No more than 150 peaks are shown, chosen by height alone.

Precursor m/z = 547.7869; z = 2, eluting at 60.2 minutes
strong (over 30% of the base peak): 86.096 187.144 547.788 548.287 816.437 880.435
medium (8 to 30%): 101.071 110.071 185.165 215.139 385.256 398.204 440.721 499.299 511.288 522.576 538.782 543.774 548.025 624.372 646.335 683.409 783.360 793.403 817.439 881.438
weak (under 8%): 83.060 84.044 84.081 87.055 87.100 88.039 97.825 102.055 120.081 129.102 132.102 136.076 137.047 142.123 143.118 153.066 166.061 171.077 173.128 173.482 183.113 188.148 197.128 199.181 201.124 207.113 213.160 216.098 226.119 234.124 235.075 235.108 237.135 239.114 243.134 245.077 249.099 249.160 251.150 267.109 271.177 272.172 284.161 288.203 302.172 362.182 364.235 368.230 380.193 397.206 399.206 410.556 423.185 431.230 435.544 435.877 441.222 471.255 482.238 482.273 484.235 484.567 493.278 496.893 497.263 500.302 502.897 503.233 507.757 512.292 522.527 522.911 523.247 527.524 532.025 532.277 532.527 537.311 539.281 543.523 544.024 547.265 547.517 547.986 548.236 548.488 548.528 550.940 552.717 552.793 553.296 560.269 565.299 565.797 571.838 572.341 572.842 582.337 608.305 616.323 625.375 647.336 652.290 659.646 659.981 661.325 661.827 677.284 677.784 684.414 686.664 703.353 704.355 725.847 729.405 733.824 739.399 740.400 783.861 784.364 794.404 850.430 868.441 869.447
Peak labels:
parent^2: 547.788
a2: 187.144
y7: 880.435
Imm-L/I: 86.096
y7-CH4SO: 816.437
y7 13C: 881.438
b2: 215.139
y5: 646.335
y7-CH4SO 13C: 817.439
parent-H2O^2: 538.782
y7^2: 440.721
y6: 793.403
y4: 499.299
y3: 385.256
parent-H2O^2 13C: 539.281
y3-NH3: 368.230
int SF-CO: 207.113
y5-CH4SO: 582.337
y6-CH4SO: 729.405
y7^2 13C: 441.222
Imm-F: 120.081
b5-CH4SO: 532.277
int LS-CO: 173.128
b3: 302.172
y1: 132.102
int LS: 201.124
b2-H2O: 197.128
a2 13C: 188.148
y6 13C: 794.404
y5 13C: 647.336
int SF: 235.108
b3-H2O: 284.161
y6^2: 397.206
y2: 288.203
Imm-N: 87.055
y2-NH3: 271.177
y4 13C: 500.302
y4-NH3: 482.273
b8^2: 482.238
y8^2: 497.263
Imm-L/I 13C: 87.100
int LS-H2O: 183.113
b4-H2O: 431.230
Matches:
* TLSFM[Oxidation]NPRL | near certain, 99%
Elemental formula: C48H79N13O14S
Calculated monoisotopic mass: 1093.5590 Da
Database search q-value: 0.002
Source protein: AP-3 complex subunit mu-2 (AP3M2, P53677)
Measured neutral mass: 1093.559 Da

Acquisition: The biological material was derived from Homo sapiens. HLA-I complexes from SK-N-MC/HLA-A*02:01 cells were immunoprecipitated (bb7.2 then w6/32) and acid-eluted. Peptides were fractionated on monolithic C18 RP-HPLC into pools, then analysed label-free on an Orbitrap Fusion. Experimental condition: run type: fraction series; strain: SK-N-MC expressing HLA-A*02:01; material: cells; health: Ewing sarcoma; treatment: interferon gamma; dose: 100 IU/mL; time: 24 h; extract: HLA class I peptides (bb7.2 immunoprecipitation); fraction: 6. Note that the peptides were measured with no protease digestion. For these measurements the instrument was Orbitrap Fusion and fragmentation was done by HCD.